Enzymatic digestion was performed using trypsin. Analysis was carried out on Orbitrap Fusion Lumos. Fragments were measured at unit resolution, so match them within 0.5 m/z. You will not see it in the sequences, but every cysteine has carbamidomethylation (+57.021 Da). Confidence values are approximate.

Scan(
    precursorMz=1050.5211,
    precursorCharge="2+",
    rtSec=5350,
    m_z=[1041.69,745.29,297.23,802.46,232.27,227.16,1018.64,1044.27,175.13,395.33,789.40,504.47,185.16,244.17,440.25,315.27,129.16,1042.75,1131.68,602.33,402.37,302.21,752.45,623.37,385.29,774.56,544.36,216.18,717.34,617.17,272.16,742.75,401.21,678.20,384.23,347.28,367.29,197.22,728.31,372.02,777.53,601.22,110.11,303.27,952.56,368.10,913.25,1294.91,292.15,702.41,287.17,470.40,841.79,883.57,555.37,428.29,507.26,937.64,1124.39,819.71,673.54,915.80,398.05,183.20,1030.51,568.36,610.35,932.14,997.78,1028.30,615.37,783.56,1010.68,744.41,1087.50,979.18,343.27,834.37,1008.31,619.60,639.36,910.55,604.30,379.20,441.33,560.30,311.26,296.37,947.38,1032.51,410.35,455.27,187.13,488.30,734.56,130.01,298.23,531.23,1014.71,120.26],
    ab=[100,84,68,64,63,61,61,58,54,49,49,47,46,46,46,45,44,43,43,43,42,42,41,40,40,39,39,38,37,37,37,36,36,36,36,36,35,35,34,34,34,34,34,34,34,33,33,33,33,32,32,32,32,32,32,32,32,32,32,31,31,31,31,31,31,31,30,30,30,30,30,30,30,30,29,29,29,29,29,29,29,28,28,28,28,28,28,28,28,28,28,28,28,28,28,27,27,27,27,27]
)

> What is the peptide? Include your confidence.
NTVSLGYAYTDLGGALSGNAR - 0.99

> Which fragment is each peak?
y1 175.13 | b2 216.18 | a3 287.17 | b3-H2O 297.23 | b3 315.27 | y3-NH3 343.27 | b4-H2O 384.23 | b4-NH3 385.29 | b4 402.37 | y5 504.47 | b6-NH3 555.37 | y8 745.29 | y9 802.46 | y10 915.80 | b9-NH3 952.56 | y11 1030.51 | prec-H2O^2+ 1041.69 | y12 1131.68 | y13 1294.91

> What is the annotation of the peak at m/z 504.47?
You are looking at y5 at m/z 504.47, which corresponds to the last 5 residues (SGNAR), charge 1+.

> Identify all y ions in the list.
y1, y5, y8, y9, y10, y11, y12 and y13.

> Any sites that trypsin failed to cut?
No, none.